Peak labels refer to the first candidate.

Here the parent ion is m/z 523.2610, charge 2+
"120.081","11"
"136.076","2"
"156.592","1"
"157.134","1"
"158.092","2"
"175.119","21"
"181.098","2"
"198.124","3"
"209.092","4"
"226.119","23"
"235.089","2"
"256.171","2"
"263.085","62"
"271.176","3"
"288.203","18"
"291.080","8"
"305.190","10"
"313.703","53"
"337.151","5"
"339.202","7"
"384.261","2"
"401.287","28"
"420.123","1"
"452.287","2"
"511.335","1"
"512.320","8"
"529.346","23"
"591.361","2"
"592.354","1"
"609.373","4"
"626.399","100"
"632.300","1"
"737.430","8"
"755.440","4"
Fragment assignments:
120.081 imm(F)
158.092 y1-NH3
175.119 y1
198.124 PQ-CO internal
226.119 PQ internal
263.085 a2
271.176 y2-NH3
288.203 y2
291.080 b2
305.190 y5-NH3^2
313.703 y5^2
339.202 PQL internal
384.261 y3-NH3
401.287 y3
420.123 b3
452.287 PQLL internal
511.335 y4-H2O
512.320 y4-NH3
529.346 y4
609.373 y5-NH3
626.399 y5
737.430 y6-H2O
755.440 y6
Best candidate: C[+39.9949]FEPQLLR
Probability correct: 0.75
Close rivals: another sequence or form (0.25)

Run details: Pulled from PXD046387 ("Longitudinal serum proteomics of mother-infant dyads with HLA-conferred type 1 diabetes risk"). Sample species: Homo sapiens. Serum proteomes were profiled longitudinally in mother-infant dyads with HLA-conferred type 1 diabetes susceptibility, where infants were weaned to extensively hydrolyzed or regular infant formula. Maternal samples were taken in pregnancy, at delivery and postpartum, and infant samples from cord blood onward, to study feeding effects, dyad correlations and perinatal and age-related changes. Conditions of this sample: material: serum; clinical group: HLA-conferred type 1 diabetes risk; time: time of delivery. Proteolytic enzyme: trypsin. Instrument: Q Exactive HF (fragmentation by HCD).